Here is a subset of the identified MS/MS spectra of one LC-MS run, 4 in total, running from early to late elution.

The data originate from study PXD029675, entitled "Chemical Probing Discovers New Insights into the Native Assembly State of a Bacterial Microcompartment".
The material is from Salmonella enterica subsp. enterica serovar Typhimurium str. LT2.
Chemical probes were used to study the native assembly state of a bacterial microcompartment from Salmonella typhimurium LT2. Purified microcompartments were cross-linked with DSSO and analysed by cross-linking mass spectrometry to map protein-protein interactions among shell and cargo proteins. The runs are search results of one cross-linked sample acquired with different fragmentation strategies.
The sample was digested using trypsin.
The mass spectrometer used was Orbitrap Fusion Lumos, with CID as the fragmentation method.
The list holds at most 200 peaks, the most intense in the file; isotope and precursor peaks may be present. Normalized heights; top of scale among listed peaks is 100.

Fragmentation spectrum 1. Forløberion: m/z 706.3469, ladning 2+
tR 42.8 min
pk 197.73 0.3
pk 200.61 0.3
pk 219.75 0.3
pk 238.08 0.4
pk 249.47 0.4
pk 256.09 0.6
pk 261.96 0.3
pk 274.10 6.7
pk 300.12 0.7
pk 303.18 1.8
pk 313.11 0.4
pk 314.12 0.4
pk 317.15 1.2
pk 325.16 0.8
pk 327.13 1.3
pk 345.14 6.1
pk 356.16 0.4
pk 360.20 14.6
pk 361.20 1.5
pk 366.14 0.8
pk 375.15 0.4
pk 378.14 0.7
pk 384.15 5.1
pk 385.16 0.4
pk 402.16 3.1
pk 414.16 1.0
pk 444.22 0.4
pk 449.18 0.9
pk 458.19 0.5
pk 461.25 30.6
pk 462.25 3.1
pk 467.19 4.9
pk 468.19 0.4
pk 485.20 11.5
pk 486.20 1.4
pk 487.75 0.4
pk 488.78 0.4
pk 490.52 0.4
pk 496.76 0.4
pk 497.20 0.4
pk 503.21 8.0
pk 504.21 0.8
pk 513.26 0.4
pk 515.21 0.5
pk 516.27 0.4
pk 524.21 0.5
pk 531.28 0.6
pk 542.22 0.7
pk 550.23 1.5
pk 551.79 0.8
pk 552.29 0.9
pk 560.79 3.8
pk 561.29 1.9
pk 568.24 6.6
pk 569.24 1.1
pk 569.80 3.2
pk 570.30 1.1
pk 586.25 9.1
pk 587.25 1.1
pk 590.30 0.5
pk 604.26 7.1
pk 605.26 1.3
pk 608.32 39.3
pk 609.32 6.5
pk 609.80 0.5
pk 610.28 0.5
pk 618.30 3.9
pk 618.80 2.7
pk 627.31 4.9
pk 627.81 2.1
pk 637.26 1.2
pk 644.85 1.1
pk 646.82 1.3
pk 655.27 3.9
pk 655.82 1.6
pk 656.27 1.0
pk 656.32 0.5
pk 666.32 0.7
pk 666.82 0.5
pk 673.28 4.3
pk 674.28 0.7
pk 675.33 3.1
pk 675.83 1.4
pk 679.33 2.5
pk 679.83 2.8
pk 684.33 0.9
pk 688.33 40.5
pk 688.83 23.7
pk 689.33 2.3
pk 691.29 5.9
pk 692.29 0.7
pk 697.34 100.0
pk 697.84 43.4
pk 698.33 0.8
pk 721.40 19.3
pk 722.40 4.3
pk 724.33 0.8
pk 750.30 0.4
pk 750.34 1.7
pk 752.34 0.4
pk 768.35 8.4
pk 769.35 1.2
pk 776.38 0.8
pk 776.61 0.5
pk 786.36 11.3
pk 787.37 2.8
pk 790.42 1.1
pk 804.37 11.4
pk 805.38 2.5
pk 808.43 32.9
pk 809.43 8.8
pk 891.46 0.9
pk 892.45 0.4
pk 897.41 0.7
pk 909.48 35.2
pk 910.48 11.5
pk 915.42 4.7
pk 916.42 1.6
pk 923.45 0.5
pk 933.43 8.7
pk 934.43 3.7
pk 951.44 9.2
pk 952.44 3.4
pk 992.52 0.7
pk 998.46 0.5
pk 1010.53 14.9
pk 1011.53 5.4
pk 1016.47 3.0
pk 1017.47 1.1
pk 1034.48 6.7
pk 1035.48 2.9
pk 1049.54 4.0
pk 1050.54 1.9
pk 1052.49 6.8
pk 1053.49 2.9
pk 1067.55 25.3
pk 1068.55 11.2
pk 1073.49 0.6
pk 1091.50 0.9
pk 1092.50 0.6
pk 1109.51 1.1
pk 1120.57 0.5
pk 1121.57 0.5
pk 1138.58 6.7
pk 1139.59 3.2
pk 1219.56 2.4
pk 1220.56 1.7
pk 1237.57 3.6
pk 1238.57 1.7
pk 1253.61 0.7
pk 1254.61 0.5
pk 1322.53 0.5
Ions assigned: 697.34 = precursor-H2O++, 697.84 = precursor-H2O++ 13C, 608.32 = y5, 909.48 = y8, 808.43 = y7, 461.25 = y4, 1067.55 = y10, 721.40 = y6, 1010.53 = y9, 360.20 = y3, 910.48 = y8 13C, 485.20 = b6-H2O, 804.37 = b9, 786.36 = b9-H2O, 1068.55 = y10 13C, 951.44 = b10, 586.25 = b7-H2O, 809.43 = y7 13C, 933.43 = b10-H2O, 503.21 = b6, 604.26 = b7, 1052.49 = b11, 274.10 = b3, 1034.48 = b11-H2O, 1138.58 = y11, 609.32 = y5 13C, 345.14 = b4, 691.29 = b8, 1011.53 = y9 13C, 384.15 = b5-H2O, 627.31 = y12++, 673.28 = b8-H2O, 722.40 = y6 13C, 1049.54 = y10-H2O, 618.30 = y12-H2O++, 560.79 = y11-H2O++, 934.43 = b10-H2O 13C, 1237.57 = b13, 952.44 = b10 13C, 569.80 = y11++, 1139.59 = y11 13C, 402.16 = b5, 462.25 = y4 13C, 1053.49 = b11 13C, 1035.48 = b11-H2O 13C, 787.37 = b9-H2O 13C, 618.80 = y12-H2O++ 13C, 805.38 = b9 13C, 1219.56 = b13-H2O, 627.81 = y12++ 13C, 1050.54 = y10-H2O 13C, 561.29 = y11-H2O++ 13C, 303.18 = y2, 1220.56 = b13-H2O 13C, 1238.57 = b13 13C, 655.82 = y13++, 361.20 = y3 13C, 486.20 = b6-H2O 13C, 327.13 = b4-H2O, 605.26 = b7 13C, 646.82 = y13-H2O++, 317.15 = a4, 1109.51 = b12, 790.42 = y7-H2O, 587.25 = b7-H2O 13C, 570.30 = y11++ 13C, 891.46 = y8-H2O, 1091.50 = b12-H2O, 776.38 = a9, 504.21 = b6 13C, 1253.61 = y12, 992.52 = y9-H2O, 674.28 = b8-H2O 13C, 692.29 = b8 13C, 256.09 = b3-H2O, 1092.50 = b12-H2O 13C, 590.30 = y5-H2O, 1254.61 = y12 13C, 1120.57 = y11-H2O, 923.45 = a10, 1121.57 = y11-H2O 13C, 656.32 = y13++ 13C, 496.76 = y9-H2O++, 385.16 = b5-H2O 13C, 444.22 = y4-NH3, 892.45 = y8-NH3
Best match: TGDAGTTSLFTGQR (0.99)
Formula: C58H94N18O23 | Precursor mass error: +3.8 ppm

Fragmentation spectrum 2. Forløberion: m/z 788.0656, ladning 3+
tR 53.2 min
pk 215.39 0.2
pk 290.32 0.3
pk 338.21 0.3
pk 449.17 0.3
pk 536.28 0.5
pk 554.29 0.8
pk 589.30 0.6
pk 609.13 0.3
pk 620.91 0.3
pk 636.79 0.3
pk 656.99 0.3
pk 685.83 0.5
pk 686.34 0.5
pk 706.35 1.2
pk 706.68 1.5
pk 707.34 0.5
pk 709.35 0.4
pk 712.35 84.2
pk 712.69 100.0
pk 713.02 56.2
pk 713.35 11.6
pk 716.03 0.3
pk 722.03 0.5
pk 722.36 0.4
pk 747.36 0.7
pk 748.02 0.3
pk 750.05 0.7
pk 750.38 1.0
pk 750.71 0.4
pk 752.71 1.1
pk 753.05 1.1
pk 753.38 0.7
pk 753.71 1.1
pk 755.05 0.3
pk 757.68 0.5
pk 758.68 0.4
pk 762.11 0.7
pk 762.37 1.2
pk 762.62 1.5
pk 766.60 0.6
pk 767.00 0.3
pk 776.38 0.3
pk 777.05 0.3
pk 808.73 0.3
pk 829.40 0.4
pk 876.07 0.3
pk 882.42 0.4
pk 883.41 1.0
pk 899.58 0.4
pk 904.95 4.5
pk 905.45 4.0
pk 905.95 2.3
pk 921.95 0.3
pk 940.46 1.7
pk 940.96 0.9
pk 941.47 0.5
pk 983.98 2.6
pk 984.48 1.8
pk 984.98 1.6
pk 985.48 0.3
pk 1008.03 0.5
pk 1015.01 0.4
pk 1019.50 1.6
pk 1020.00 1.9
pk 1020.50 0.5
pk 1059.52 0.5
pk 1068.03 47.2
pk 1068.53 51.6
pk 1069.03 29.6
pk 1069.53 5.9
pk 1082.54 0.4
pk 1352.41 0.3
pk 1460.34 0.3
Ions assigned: 712.69 = y19+++ 13C, 712.35 = y19+++, 713.02 = y19+++ 13C2, 1068.53 = y19++ 13C, 1068.03 = y19++, 1069.03 = y19++ 13C2, 713.35 = y19+++ 13C3, 1069.53 = y19++ 13C3, 904.95 = y15++, 905.45 = y15++ 13C, 983.98 = y17++, 905.95 = y15++ 13C2, 1020.00 = y18++ 13C, 984.48 = y17++ 13C, 940.46 = y16++, 1019.50 = y18++, 984.98 = y17++ 13C2, 750.38 = y20+++ 13C, 940.96 = y16++ 13C, 554.29 = b6, 750.05 = y20+++, 589.30 = y5, 941.47 = y16++ 13C2, 1020.50 = y18++ 13C2, 536.28 = b6-H2O, 750.71 = y20+++ 13C2, 985.48 = y17++ 13C3, 921.95 = b17-H2O++
Best match: NLPASAPLFTLMHHQDSQAQR (0.90)
Formula: C102H160N32O31S | Precursor mass error: +4.3 ppm

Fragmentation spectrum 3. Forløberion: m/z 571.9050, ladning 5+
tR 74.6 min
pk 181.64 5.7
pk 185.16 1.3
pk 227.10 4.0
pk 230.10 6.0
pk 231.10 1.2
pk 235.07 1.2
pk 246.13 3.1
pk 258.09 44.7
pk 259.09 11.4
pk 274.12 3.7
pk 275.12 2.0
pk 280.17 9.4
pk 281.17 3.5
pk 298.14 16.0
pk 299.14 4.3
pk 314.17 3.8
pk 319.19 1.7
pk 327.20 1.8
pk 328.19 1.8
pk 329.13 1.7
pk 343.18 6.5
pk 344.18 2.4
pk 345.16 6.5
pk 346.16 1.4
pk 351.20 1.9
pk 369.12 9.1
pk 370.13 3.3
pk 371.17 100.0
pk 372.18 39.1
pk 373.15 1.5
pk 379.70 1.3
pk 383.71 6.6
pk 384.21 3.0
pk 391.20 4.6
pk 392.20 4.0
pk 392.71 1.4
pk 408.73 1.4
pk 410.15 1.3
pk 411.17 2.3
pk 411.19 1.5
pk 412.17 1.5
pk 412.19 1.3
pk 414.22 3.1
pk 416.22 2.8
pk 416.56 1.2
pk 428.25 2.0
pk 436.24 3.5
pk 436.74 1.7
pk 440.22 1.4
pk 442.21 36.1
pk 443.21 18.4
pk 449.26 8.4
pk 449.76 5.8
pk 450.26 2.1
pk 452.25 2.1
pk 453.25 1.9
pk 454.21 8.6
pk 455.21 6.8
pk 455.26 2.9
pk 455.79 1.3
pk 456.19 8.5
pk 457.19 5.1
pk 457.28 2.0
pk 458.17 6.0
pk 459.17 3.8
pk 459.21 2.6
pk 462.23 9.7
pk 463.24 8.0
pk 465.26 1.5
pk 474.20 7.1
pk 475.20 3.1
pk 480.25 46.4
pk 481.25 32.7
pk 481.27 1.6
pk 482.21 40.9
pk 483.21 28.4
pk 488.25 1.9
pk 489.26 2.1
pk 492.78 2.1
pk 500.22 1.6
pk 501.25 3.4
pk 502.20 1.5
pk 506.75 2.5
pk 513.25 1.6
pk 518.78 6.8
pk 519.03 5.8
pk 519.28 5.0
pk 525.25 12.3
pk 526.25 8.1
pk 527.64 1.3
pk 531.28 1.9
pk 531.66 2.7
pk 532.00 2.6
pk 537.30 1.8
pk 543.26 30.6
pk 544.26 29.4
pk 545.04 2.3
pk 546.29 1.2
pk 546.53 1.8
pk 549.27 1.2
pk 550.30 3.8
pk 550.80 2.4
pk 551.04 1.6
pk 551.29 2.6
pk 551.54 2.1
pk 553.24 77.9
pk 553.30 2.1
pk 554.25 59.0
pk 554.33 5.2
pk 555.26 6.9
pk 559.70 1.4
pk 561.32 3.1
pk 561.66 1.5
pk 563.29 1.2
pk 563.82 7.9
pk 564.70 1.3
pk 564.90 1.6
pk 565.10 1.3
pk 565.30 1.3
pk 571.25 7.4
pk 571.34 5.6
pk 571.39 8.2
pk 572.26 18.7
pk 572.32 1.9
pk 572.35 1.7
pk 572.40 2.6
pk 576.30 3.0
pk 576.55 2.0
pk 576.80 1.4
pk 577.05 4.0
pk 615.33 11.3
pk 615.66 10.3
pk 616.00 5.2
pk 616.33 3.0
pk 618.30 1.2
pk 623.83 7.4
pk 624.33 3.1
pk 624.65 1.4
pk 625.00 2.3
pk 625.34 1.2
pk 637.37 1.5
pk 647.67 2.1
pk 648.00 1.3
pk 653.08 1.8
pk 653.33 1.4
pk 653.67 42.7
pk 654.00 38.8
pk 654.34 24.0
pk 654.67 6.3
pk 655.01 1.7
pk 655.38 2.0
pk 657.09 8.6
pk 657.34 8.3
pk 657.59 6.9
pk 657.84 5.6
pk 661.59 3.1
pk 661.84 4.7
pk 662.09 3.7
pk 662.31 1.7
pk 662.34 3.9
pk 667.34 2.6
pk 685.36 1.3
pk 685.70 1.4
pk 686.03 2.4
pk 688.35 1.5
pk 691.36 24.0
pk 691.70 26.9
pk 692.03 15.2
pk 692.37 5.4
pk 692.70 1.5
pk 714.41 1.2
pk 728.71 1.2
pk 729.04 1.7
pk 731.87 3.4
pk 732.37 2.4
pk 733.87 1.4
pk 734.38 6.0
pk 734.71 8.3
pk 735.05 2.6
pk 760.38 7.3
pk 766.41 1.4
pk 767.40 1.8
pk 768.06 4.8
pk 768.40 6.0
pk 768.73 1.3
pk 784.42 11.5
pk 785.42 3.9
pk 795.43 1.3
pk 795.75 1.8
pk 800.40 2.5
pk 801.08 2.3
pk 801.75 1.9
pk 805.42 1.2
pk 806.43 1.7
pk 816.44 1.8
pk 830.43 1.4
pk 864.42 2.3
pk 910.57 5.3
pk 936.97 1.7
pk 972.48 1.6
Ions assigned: 653.67 = y17+++, 654.00 = y17+++ 13C, 691.70 = y18+++ 13C, 691.36 = y18+++, 654.34 = y17+++ 13C2, 692.03 = y18+++ 13C2, 784.42 = b8, 615.33 = y16+++, 615.66 = y16+++ 13C, 734.71 = y19+++ 13C, 623.83 = y10++, 654.67 = y17+++ 13C3, 734.38 = y19+++, 768.40 = y20+++ 13C, 692.37 = y18+++ 13C3, 616.00 = y16+++ 13C2, 554.33 = b6, 768.06 = y20+++, 785.42 = b8 13C, 550.30 = y9++, 436.24 = y7++, 731.87 = y12++, 624.33 = y10++ 13C, 616.33 = y16+++ 13C3, 455.26 = b5, 416.22 = y10+++, 735.05 = y19+++ 13C2, 550.80 = y9++ 13C, 732.37 = y12++ 13C, 801.08 = y21+++, 492.78 = y8++, 655.38 = b7, 488.25 = y12+++, 537.30 = b6-NH3, 767.40 = b8-NH3, 327.20 = b3, 436.74 = y7++ 13C, 688.35 = y11++, 637.37 = b7-H2O, 766.41 = b8-H2O, 768.73 = y20+++ 13C2, 185.16 = a2, 379.70 = y6++, 805.42 = b16++, 416.56 = y10+++ 13C
Best match: IVNGAVTELDGKPVSEFDLIDHFIAR (0.90)
Formula: C129H203N33O40 | Precursor mass error: +0.7 ppm

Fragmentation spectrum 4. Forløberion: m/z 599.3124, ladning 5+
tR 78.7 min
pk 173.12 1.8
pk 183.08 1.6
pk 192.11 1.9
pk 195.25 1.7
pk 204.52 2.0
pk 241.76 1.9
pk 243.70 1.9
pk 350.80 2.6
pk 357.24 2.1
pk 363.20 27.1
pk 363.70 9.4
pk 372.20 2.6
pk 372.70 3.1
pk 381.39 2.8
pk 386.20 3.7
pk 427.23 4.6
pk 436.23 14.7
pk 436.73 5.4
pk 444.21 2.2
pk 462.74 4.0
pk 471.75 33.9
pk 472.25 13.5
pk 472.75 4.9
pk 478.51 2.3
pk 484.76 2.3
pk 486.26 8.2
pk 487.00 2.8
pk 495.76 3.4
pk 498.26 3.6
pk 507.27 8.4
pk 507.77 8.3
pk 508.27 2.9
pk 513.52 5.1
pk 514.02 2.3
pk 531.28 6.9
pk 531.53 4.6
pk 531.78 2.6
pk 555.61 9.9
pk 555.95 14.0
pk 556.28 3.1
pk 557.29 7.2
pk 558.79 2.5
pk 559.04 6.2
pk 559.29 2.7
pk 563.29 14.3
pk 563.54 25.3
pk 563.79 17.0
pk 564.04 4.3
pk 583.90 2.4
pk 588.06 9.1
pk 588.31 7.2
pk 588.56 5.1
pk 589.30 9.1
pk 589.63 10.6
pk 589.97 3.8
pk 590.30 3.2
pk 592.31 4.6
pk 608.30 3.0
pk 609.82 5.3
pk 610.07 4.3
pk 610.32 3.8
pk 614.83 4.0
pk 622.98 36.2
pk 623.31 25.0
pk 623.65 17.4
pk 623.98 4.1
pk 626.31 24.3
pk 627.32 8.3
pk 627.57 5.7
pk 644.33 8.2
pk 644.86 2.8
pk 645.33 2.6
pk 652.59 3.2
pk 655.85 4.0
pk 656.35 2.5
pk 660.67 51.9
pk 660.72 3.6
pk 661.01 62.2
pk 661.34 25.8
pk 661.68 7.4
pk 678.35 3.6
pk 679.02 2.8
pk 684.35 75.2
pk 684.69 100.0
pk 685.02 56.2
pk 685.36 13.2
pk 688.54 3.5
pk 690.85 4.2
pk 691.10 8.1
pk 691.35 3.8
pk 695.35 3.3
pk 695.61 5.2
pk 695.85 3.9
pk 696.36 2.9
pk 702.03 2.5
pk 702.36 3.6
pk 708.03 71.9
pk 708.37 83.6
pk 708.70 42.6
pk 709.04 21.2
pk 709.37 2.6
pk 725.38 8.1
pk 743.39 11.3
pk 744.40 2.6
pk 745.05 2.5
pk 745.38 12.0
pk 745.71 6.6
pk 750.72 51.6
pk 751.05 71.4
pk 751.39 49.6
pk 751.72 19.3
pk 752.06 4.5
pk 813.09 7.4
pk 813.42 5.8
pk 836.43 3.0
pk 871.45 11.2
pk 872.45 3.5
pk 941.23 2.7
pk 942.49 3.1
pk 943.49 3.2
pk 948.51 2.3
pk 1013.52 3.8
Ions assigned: 684.69 = y19+++ 13C, 708.37 = y20+++ 13C, 684.35 = y19+++, 708.03 = y20+++, 751.05 = y21+++ 13C, 661.01 = y18+++ 13C, 685.02 = y19+++ 13C2, 660.67 = y18+++, 750.72 = y21+++, 751.39 = y21+++ 13C2, 708.70 = y20+++ 13C2, 622.98 = y17+++, 661.34 = y18+++ 13C2, 623.31 = y17+++ 13C, 626.31 = b7-H2O, 709.04 = y20+++ 13C3, 751.72 = y21+++ 13C3, 623.65 = y17+++ 13C2, 555.95 = y15+++ 13C, 685.36 = y19+++ 13C3, 743.39 = b8, 871.45 = b9, 589.63 = y16+++ 13C, 555.61 = y15+++, 589.30 = y16+++, 627.32 = b7-H2O 13C, 486.26 = b5, 644.33 = b7, 725.38 = b8-H2O, 661.68 = y18+++ 13C3, 557.29 = b6, 623.98 = y17+++ 13C3, 1013.52 = b11, 589.97 = y16+++ 13C2, 386.20 = int(ASVQ), 872.45 = b9 13C, 590.30 = y16+++ 13C3, 943.49 = b10 13C, 556.28 = y15+++ 13C2, 942.49 = b10, 836.43 = y24+++, 744.40 = b8 13C, 645.33 = b7 13C
Best match: ITGDVASVQAAITTGAHFAEQWNGLVAHK (0.90)
Formula: C133H206N38O41 | Precursor mass error: +1.8 ppm